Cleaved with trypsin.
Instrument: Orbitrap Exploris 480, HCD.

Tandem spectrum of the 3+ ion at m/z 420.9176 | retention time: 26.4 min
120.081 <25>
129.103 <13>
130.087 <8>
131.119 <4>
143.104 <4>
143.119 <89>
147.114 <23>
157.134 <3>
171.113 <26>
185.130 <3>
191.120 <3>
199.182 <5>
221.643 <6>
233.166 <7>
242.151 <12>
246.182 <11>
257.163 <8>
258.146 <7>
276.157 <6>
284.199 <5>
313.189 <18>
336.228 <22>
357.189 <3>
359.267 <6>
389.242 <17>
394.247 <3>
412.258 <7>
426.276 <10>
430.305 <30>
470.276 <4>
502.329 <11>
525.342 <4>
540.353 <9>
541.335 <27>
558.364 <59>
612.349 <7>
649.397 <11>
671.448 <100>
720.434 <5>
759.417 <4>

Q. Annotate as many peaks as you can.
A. immonium F = 120.081; y1-H2O = 129.103; y1-NH3 = 130.087; y1 = 147.114; int(GIA) = 242.151; y2-H2O = 258.146; y2 = 276.157; int(GIAA) = 313.189; b4 = 357.189; y3 = 389.242; b5 = 470.276; y4 = 502.329; b7 = 612.349; y5 = 649.397; y6 = 720.434; b8 = 759.417

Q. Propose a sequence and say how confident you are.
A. GNKGIAAFILEK
Assignment confidence: 99%
Alternatives: none in contention
Likely co-fragmented peptide: GLIQALVK (2+), giving b2 = 171.113; y2 = 246.182; b3 = 284.199; y3 = 359.267; b4 = 412.258; y4 = 430.305; y5 = 558.364; y6 = 671.448